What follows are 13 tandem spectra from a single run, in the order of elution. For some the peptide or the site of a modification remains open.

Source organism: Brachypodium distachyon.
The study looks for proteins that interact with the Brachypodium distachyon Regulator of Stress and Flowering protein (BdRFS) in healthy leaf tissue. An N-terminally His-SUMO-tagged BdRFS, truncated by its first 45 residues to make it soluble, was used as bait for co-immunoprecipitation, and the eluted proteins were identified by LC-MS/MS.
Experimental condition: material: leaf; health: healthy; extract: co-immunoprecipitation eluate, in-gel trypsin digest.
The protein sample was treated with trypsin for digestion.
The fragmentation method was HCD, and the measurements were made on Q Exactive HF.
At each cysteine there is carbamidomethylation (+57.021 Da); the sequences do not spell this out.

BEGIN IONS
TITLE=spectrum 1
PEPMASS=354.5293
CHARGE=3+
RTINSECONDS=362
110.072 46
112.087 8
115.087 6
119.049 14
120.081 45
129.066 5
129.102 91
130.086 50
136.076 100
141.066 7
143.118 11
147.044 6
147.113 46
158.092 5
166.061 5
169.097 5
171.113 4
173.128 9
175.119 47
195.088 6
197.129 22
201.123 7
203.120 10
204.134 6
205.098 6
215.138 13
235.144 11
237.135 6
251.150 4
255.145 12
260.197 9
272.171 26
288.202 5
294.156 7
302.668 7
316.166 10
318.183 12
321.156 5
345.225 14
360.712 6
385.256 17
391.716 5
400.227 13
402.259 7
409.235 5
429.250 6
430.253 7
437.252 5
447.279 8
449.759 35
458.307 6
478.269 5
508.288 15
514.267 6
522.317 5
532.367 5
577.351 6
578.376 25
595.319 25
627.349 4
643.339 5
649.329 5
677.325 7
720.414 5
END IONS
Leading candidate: YVREELPR
Reliability: 99%
Precursor mass error: -0.4 ppm | Bonds covered: 6 of 7 | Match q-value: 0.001 | Protein's organism: Brachypodium distachyon
Marked peaks:
* 112.087 = R-NH3 immonium
* 136.076 = Y immonium
* 158.092 = y_1-NH3
* 175.119 = y_1
* 235.144 = a_2
* 255.145 = y_2-NH3
* 272.171 = y_2
* 385.256 = y_3
* 391.716 = y_6-NH3(2+)
* 400.227 = y_6(2+)
* 449.759 = y_7(2+)
* 643.339 = y_5
* 649.329 = a_5
* 677.325 = b_5

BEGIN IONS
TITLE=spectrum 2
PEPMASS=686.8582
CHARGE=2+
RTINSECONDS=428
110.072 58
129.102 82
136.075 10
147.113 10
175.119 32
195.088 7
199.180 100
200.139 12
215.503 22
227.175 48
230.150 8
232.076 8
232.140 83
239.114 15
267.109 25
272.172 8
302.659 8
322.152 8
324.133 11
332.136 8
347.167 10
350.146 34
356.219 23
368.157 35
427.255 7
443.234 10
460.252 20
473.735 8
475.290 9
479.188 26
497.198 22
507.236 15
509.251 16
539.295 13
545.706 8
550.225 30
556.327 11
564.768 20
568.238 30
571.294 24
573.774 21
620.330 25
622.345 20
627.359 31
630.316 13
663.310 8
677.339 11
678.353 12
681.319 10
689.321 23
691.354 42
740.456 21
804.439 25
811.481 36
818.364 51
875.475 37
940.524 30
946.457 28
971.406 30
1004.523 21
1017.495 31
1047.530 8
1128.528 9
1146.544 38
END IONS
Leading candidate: LIEAKENDIDGR
Reliability: 99%
Precursor mass error: +1.8 ppm | Bonds covered: 10 of 11 | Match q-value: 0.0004 | Protein's organism: Brachypodium distachyon
Marked peaks:
* 175.119 = y_1
* 199.180 = a_2
* 200.139 = internal-AK
* 227.175 = b_2
* 232.140 = y_2
* 347.167 = y_3
* 356.219 = b_3
* 427.255 = b_4
* 460.252 = y_4
* 473.735 = y_8(2+)
* 509.251 = y_9(2+)
* 564.768 = y_10-H2O(2+)
* 571.294 = b_10(2+)
* 573.774 = y_10(2+)
* 630.316 = y_11(2+)
* 689.321 = y_6
* 818.364 = y_7
* 946.457 = y_8
* 1017.495 = y_9
* 1128.528 = y_10-H2O
* 1146.544 = y_10

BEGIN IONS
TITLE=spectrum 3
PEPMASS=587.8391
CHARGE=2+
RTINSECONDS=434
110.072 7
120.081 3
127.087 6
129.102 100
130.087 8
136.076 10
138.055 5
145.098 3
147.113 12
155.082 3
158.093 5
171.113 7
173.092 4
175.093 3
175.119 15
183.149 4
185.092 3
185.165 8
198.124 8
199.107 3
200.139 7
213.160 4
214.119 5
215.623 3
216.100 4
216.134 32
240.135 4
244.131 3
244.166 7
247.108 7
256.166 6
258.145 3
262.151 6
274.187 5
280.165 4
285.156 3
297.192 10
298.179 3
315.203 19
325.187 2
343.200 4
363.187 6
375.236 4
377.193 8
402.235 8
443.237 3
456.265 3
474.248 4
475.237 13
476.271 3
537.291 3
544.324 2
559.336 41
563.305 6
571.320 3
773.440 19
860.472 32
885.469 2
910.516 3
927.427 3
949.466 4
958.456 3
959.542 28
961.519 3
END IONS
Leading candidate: SKVSPLSLSEK
Reliability: 99%
Precursor mass error: +2.7 ppm | Bonds covered: 8 of 10 | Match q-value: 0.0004 | Protein's organism: Brachypodium distachyon
Marked peaks:
* 129.102 = y_1-H2O
* 130.087 = y_1-NH3
* 147.113 = y_1
* 198.124 = b_2-H2O
* 199.107 = b_2-NH3
* 216.134 = b_2
* 258.145 = y_2-H2O
* 297.192 = b_3-H2O
* 298.179 = b_3-NH3
* 315.203 = b_3
* 363.187 = y_3
* 402.235 = b_4
* 476.271 = y_4
* 544.324 = y_10(2+)
* 563.305 = y_5
* 773.440 = y_7
* 860.472 = y_8
* 959.542 = y_9

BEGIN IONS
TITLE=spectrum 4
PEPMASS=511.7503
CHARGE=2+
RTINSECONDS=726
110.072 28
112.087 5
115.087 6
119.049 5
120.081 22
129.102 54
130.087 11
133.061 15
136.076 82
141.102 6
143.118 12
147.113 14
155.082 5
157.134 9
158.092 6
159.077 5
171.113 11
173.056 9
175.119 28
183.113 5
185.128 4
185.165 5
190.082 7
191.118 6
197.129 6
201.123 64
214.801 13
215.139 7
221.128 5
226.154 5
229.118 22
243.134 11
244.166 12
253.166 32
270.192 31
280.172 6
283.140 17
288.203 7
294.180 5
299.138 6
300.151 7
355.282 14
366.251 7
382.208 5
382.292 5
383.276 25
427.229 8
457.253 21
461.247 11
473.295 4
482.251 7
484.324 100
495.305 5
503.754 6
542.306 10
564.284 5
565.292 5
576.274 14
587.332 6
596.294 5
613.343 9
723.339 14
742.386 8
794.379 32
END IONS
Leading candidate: DIAFDQASR
Reliability: 99%
Precursor mass error: +3.1 ppm | Bonds covered: 5 of 8 | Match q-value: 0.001 | Protein's organism: Brachypodium distachyon
Marked peaks:
* 112.087 = R-NH3 immonium
* 120.081 = F immonium
* 158.092 = y_1-NH3
* 175.119 = y_1
* 201.123 = a_2
* 229.118 = b_2
* 461.247 = y_4
* 576.274 = y_5
* 723.339 = y_6
* 794.379 = y_7

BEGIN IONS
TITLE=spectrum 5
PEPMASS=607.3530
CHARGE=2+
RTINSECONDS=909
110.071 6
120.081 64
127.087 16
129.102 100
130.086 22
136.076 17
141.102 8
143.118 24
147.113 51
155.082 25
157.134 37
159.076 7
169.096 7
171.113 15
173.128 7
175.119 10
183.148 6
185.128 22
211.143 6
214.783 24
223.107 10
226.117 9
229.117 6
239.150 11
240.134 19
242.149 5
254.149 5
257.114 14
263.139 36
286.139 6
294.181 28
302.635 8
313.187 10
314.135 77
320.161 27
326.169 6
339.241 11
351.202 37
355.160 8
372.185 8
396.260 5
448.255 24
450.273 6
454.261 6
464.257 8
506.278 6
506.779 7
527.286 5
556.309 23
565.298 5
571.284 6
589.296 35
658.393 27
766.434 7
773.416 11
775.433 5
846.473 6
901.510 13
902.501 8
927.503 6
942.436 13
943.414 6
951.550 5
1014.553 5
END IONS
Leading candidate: ALQKDPIKGPF
Reliability: 99%
Precursor mass error: +3.9 ppm | Bonds covered: 7 of 10 | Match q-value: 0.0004 | Protein's organism: Brachypodium distachyon
Marked peaks:
* 120.081 = F immonium
* 157.134 = a_2
* 185.128 = b_2
* 263.139 = y_2
* 313.187 = b_3
* 320.161 = y_3
* 326.169 = internal-DPI
* 339.241 = internal-PIK
* 372.185 = internal-QKD
* 396.260 = internal-PIKG
* 448.255 = y_4
* 506.278 = y_9-H2O(2+)
* 506.779 = y_9-NH3(2+)
* 556.309 = b_5
* 658.393 = y_6
* 766.434 = b_7
* 773.416 = y_7
* 901.510 = y_8
* 951.550 = b_9

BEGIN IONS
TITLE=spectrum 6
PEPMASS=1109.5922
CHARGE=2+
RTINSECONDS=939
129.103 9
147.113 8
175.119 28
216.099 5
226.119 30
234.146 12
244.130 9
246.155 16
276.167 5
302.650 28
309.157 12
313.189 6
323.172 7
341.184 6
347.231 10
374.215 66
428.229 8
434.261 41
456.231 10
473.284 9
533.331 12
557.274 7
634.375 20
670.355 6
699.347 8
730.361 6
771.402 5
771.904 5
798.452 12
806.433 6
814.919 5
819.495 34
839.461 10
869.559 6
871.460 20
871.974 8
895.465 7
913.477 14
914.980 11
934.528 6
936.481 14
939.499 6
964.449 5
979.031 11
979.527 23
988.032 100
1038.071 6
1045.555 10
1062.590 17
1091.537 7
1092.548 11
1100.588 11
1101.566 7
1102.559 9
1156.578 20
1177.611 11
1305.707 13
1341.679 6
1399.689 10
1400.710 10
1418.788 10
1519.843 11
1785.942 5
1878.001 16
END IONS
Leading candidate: GSVPPNFTLKDQDGKTVSLSK
Reliability: 99%
Precursor mass error: +2.6 ppm | Bonds covered: 15 of 20 | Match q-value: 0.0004 | Protein's organism: Brachypodium distachyon
Marked peaks:
* 129.103 = y_1-H2O
* 147.113 = y_1
* 226.119 = b_3-H2O
* 234.146 = y_2
* 244.130 = b_3
* 309.157 = internal-PPN
* 313.189 = a_4
* 323.172 = b_4-H2O
* 341.184 = b_4
* 347.231 = y_3
* 434.261 = y_4
* 533.331 = y_5
* 557.274 = internal-PPNFT
* 634.375 = y_6
* 670.355 = internal-PPNFTL
* 699.347 = b_7
* 819.495 = y_8
* 895.465 = b_9-H2O
* 913.477 = b_9
* 934.528 = y_9
* 936.481 = b_18(2+)
* 939.499 = y_17(2+)
* 979.031 = y_18-H2O(2+)
* 979.527 = y_18-NH3(2+)
* 988.032 = y_18(2+)
* 1045.555 = y_10-NH3
* 1062.590 = y_10
* 1100.588 = p-H2O(2+)
* 1177.611 = y_11
* 1305.707 = y_12
* 1399.689 = b_13
* 1418.788 = y_13
* 1519.843 = y_14
* 1878.001 = y_17

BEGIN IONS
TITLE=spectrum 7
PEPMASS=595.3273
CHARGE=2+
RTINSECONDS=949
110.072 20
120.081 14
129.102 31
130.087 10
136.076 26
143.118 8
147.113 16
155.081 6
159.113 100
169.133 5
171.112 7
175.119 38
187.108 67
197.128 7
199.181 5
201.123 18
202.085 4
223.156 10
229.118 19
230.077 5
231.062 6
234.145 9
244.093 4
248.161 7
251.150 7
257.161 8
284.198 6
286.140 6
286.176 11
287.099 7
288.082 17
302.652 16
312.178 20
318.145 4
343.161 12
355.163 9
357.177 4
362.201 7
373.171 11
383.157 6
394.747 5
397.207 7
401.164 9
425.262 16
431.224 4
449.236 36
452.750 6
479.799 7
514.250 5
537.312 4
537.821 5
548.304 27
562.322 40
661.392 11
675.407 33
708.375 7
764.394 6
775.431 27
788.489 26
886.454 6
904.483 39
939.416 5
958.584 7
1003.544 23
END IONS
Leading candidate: SVVENLVSNTK
Reliability: 99%
Precursor mass error: +4.2 ppm | Bonds covered: 9 of 10 | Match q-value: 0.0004 | Protein's organism: Brachypodium distachyon
Marked peaks:
* 129.102 = y_1-H2O
* 130.087 = y_1-NH3
* 147.113 = y_1
* 159.113 = a_2
* 187.108 = b_2
* 201.123 = internal-VE-CO
* 229.118 = internal-VE
* 244.093 = internal-EN
* 248.161 = y_2
* 286.176 = b_3
* 343.161 = internal-VEN
* 357.177 = internal-ENL
* 362.201 = y_3
* 397.207 = b_4-H2O
* 431.224 = y_4-H2O
* 449.236 = y_4
* 548.304 = y_5
* 661.392 = y_6
* 775.431 = y_7
* 1003.544 = y_9

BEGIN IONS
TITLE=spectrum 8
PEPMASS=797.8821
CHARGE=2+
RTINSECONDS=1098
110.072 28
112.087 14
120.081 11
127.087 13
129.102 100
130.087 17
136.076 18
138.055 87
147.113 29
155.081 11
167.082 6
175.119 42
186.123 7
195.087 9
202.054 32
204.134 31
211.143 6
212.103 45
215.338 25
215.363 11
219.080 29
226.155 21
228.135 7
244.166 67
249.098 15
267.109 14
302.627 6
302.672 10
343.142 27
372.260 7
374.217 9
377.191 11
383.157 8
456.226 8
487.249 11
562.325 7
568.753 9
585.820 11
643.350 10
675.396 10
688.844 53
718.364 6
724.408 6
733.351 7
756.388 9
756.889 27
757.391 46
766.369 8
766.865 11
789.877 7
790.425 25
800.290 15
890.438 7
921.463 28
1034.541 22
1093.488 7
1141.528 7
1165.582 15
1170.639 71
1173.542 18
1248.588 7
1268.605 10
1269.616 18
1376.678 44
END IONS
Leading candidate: AM[+15.9949]PNMLMFRPADGK
Reliability: 99%
Precursor mass error: +1.9 ppm | Bonds covered: 9 of 13 | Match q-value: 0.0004 | Protein's organism: Brachypodium distachyon
Marked peaks:
* 112.087 = R-NH3 immonium
* 120.081 = F immonium
* 129.102 = y_1-H2O
* 130.087 = y_1-NH3
* 147.113 = y_1
* 155.081 = b_2-CH4SO
* 186.123 = y_2-H2O
* 204.134 = y_2
* 219.080 = b_2
* 343.142 = internal-PNM
* 456.226 = internal-PNML
* 487.249 = y_5
* 643.350 = y_6
* 688.844 = y_12(2+)
* 790.425 = y_7
* 921.463 = y_8
* 1034.541 = y_9
* 1165.582 = y_10
* 1376.678 = y_12

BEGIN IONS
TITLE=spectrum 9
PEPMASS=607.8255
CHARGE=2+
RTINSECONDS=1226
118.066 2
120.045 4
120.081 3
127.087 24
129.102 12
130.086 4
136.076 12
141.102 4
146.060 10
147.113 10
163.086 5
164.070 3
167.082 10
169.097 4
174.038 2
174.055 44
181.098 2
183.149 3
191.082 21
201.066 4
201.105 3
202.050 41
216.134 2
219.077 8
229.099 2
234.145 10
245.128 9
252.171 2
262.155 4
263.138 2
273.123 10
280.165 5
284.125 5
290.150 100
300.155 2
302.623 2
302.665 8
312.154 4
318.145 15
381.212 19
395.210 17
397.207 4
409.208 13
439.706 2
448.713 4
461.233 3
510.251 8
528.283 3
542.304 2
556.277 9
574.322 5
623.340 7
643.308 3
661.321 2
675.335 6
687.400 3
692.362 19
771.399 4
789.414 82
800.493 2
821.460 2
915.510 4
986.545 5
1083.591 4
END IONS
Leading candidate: MPADLIINAEK
Reliability: 90%
Precursor mass error: -1.0 ppm | Bonds covered: 8 of 10 | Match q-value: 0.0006 | Protein's organism: Brachypodium distachyon
Marked peaks:
* 129.102 = y_1-H2O
* 130.086 = y_1-NH3
* 147.113 = y_1
* 201.105 = a_2
* 229.099 = b_2
* 461.233 = y_4
* 542.304 = y_10(2+)
* 574.322 = y_5
* 687.400 = y_6
* 800.493 = y_7
* 915.510 = y_8
* 986.545 = y_9
* 1083.591 = y_10

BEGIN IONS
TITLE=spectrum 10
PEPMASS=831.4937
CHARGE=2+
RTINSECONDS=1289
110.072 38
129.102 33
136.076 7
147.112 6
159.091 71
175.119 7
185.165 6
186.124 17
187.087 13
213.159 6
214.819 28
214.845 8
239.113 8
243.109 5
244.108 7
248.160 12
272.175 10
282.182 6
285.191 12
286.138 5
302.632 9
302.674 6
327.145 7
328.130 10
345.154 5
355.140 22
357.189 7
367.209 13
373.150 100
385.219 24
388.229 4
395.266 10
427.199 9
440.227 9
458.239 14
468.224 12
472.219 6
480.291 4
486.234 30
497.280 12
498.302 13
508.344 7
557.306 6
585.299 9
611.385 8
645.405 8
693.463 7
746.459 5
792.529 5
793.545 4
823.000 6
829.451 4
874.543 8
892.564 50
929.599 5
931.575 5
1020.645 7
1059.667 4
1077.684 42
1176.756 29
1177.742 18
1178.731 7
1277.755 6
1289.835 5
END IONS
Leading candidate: EGWIVGKPAILLHTK
Reliability: 99%
Precursor mass error: +3.8 ppm | Bonds covered: 10 of 14 | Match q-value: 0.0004 | Protein's organism: Brachypodium distachyon
Marked peaks:
* 110.072 = H immonium
* 129.102 = y_1-H2O
* 147.112 = y_1
* 159.091 = W immonium
* 185.165 = internal-IV-CO
* 186.124 = internal-GK
* 213.159 = internal-IV
* 239.113 = internal-HT
* 244.108 = internal-GW
* 248.160 = y_2
* 282.182 = internal-PAI
* 285.191 = internal-VGK
* 345.154 = a_3
* 355.140 = b_3-H2O
* 357.189 = internal-GWI
* 367.209 = y_3-H2O
* 373.150 = b_3
* 385.219 = y_3
* 395.266 = internal-PAIL
* 458.239 = a_4
* 468.224 = b_4-H2O
* 480.291 = y_4-H2O
* 486.234 = b_4
* 498.302 = y_4
* 557.306 = a_5
* 585.299 = b_5
* 611.385 = y_5
* 645.405 = internal-PAILLH
* 874.543 = y_8-H2O
* 892.564 = y_8
* 1020.645 = y_9
* 1059.667 = y_10-H2O
* 1077.684 = y_10
* 1176.756 = y_11
* 1277.755 = b_12
* 1289.835 = y_12

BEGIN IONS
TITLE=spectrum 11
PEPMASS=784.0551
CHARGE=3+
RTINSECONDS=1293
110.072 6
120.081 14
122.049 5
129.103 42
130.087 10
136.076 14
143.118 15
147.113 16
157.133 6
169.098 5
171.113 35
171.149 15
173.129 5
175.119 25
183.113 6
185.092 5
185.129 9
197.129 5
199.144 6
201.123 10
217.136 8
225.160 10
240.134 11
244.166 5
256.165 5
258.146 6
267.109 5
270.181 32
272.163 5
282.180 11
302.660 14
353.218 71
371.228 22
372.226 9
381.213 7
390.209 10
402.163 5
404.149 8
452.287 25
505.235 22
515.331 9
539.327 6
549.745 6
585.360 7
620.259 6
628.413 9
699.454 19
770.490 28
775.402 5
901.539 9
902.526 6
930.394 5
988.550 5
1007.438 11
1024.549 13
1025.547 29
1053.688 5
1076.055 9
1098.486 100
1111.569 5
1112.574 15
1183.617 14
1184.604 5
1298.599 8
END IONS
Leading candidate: VKEDYDGAEPSGNSMAAINLIR
Reliability: 90%
Precursor mass error: +7.0 ppm | Bonds covered: 8 of 21 | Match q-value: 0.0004 | Protein's organism: Brachypodium distachyon
Marked peaks:
* 136.076 = Y immonium
* 175.119 = y_1
* 515.331 = y_4
* 628.413 = y_5
* 699.454 = y_6
* 770.490 = y_7
* 901.539 = y_8
* 988.550 = y_9
* 1007.438 = b_9

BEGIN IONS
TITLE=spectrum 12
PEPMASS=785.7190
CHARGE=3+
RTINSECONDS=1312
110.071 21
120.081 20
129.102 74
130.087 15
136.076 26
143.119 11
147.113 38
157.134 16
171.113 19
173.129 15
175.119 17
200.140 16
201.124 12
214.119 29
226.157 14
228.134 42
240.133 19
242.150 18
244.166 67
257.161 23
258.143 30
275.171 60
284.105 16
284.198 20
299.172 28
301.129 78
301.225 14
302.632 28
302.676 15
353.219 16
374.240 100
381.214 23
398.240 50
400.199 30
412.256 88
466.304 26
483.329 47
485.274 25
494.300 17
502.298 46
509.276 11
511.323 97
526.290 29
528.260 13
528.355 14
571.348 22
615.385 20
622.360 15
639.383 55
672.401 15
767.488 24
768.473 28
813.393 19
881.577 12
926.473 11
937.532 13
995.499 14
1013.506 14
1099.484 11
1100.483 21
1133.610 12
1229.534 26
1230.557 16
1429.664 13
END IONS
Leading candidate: YHVQLDGISIGTDEMHESVPK
Reliability: 90%
Precursor mass error: +5.9 ppm | Bonds covered: 9 of 20 | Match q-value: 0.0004 | Protein's organism: Brachypodium distachyon
Marked peaks:
* 110.071 = H immonium
* 129.102 = y_1-H2O
* 130.087 = y_1-NH3
* 136.076 = Y immonium
* 147.113 = y_1
* 226.157 = y_2-H2O
* 240.133 = internal-GIS-H2O
* 244.166 = y_2
* 258.143 = internal-GIS
* 301.129 = b_2
* 400.199 = b_3
* 412.256 = y_4-H2O
* 528.260 = b_4
* 813.393 = b_7
* 926.473 = b_8
* 995.499 = b_9-H2O
* 1013.506 = b_9
* 1229.534 = y_11
* 1429.664 = y_13

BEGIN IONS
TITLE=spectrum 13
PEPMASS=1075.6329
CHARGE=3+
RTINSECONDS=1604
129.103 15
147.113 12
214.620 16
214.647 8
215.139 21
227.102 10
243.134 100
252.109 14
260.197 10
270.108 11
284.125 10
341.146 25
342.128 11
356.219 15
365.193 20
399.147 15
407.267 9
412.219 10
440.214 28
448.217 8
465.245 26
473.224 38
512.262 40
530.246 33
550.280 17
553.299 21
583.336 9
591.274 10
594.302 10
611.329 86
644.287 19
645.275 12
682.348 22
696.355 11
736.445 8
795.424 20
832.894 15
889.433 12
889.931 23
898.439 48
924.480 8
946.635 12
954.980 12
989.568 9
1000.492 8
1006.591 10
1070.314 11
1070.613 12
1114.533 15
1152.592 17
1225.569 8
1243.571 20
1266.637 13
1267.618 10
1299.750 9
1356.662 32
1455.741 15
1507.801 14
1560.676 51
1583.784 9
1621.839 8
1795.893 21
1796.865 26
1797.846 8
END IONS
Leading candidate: LKAGRPIPIPGAGNQITQLGHVKDLATAFIK
Reliability: 60%
Marked peaks:
* 129.103 = y_1-H2O
* 147.113 = y_1
* 260.197 = y_2
* 407.267 = y_3
* 946.635 = b_9
* 989.568 = y_9-NH3
* 1006.591 = y_9
* 1299.750 = y_12
Probably co-isolated: LEIPDGAVLENKDINGPEDL [z=2] - b_2 243.134, b_3 356.219, y_4 473.224, y_5 530.246, y_6 644.287, b_7 696.355, b_8 795.424, y_9 1000.492, y_10 1114.533, y_12 1356.662, y_13 1455.741, b_14 1507.801, b_15 1621.839